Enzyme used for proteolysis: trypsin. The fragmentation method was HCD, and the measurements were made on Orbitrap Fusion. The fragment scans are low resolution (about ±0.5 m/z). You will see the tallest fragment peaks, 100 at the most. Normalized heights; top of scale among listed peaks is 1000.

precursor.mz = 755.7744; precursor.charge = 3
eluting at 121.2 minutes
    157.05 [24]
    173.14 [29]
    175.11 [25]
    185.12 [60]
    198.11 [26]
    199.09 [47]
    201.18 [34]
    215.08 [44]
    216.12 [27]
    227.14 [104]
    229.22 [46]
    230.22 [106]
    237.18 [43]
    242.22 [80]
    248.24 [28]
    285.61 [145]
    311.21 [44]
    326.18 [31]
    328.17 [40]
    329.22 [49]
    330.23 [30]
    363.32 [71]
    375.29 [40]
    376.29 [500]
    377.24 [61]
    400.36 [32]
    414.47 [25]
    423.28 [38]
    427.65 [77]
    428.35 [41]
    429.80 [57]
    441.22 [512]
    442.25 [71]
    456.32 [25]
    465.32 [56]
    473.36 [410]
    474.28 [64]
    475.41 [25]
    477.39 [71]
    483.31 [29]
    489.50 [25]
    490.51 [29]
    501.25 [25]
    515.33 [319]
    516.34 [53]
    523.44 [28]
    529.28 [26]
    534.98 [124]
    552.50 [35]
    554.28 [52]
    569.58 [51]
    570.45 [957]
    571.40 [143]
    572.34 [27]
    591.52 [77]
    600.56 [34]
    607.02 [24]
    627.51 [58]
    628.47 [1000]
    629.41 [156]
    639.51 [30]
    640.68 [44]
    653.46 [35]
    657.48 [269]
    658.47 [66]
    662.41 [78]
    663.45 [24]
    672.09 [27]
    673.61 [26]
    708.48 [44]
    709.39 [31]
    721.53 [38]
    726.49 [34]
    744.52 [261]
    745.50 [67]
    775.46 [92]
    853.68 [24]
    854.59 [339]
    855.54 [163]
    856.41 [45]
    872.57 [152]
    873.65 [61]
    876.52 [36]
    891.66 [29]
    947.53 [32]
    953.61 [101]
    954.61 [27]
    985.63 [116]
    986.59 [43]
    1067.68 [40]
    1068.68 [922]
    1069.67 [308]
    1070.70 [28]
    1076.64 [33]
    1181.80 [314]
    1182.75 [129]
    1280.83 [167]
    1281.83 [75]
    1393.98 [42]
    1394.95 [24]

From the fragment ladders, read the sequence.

At charge 3+, a precursor m/z of 755.7744 gives a neutral mass of 2264.301 Da.

From a start of water plus a proton (19.018), the y ions read from the C-terminal end:
y1 376.29: +357.27 = K(+229.16)
y2 473.36: +97.07 = P
y3 570.45: +97.09 = P
y4 657.48: +87.03 = S
y5 744.52: +87.04 = S
y6 872.57: +128.05 = Q
y7 985.63: +113.06 = L/I
Interval from the last y ion to the full peptide (MH+): 1279.68 = a gap, left open

The b ions, taken from the N-terminus, build up from a proton (1.007):
b2 400.36: +399.35 = perhaps A + V, or G + L/I, after taking off the terminal +229.16 (order unknown)
b3 515.33: +114.97 = D
b4 628.47: +113.14 = L/I
b6 854.59: +226.12 = perhaps E + P, or L/I + L/I (order unknown)
b7 953.61: +99.02 = V
b8 1068.68: +115.07 = D
b9 1181.80: +113.12 = L/I
b10 1280.83: +99.03 = V

Reading, N- to C-terminus: [399.35 Da]DL[226.12 Da]VDLVLQSSPPK[TMT6plex] (unresolved stretches are given as masses). L = Leu or Ile.

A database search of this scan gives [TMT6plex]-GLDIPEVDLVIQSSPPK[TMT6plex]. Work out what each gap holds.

Gap 399.35 -> [TMT6plex]-GL (399.268)
Gap 226.12 -> PE (226.095)
The whole peptide comes to 2264.303 Da, against 2264.301 measured.

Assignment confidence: 0.99
Peak identities: 376.29 -> y1, 377.24 -> y1 M+1, 400.36 -> b2, 473.36 -> y2, 474.28 -> y2 M+1, 515.33 -> b3, 516.34 -> b3 M+1, 534.98 -> b8++, 570.45 -> y3, 571.40 -> y3 M+1, 628.47 -> b4, 629.41 -> b4 M+1, 639.51 -> y4-H2O, 657.48 -> y4, 658.47 -> y4 M+1, 726.49 -> y5-H2O, 744.52 -> y5, 745.50 -> y5 M+1, 854.59 -> b6, 872.57 -> y6, 873.65 -> y6 M+1, 953.61 -> b7, 954.61 -> b7 M+1, 985.63 -> y7, 986.59 -> y7 M+1, 1068.68 -> b8, 1069.67 -> b8 M+1, 1181.80 -> b9, 1182.75 -> b9 M+1, 1280.83 -> b10, 1281.83 -> b10 M+1